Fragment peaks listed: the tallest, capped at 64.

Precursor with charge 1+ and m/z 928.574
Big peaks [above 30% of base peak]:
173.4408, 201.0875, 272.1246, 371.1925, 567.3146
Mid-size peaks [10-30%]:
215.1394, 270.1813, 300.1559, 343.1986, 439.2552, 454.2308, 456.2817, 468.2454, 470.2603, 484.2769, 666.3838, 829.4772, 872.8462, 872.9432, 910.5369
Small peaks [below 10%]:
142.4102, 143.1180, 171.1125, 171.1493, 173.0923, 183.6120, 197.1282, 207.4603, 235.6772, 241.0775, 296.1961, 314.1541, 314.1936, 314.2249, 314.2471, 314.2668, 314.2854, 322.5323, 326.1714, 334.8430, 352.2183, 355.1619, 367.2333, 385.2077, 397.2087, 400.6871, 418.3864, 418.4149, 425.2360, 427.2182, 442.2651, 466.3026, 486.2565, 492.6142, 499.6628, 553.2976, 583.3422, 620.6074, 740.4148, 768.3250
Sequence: AEAVVLTLL
ID confidence: 99%
Next best: none
Theoretical neutral mass: 927.5641 Da | Matched intensity: 41% | Cleavages seen: 5 of 8 | Taxon: Homo sapiens | Neutral mass: 927.567 Da
Ions assigned: b2 at 201.0875 | b3 at 272.1246 | b4 at 371.1925 | b5 at 470.2603 | b6 at 583.3422 | b7-H2O at 666.3838 | a2 at 173.0923 | a4 at 343.1986 | a5 at 442.2651 | internal AVV at 270.1813 | internal EAV at 300.1559

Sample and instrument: Taxonomy: Homo sapiens. No enzymatic digestion preceded the measurement of these peptides. The instrument used was Orbitrap Fusion.